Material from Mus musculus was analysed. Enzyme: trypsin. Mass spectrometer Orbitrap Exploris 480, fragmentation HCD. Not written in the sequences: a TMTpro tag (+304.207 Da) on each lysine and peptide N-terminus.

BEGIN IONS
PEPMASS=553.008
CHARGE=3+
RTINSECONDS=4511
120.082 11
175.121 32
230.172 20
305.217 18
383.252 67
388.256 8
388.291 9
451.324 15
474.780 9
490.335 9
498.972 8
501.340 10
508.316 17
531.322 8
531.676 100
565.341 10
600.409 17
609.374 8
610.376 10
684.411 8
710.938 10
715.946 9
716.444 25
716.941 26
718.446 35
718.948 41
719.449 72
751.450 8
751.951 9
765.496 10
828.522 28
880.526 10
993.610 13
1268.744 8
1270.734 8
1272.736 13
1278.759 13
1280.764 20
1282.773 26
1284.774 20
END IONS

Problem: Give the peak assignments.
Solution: 175.121 y1 +R; 765.496 y4 +ASK; 383.252 y4(2+); 880.526 y5 +D; 993.610 y6 +I; 565.341 b2 +M(ox)L; 501.340 b2-CH4SO; 600.409 b3-CH4SO; 828.522 b5-CH4SO; 531.676 p-CH4SO(3+); 305.217 whole tag

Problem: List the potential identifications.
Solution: M(ox)LVIDASKR (0.99)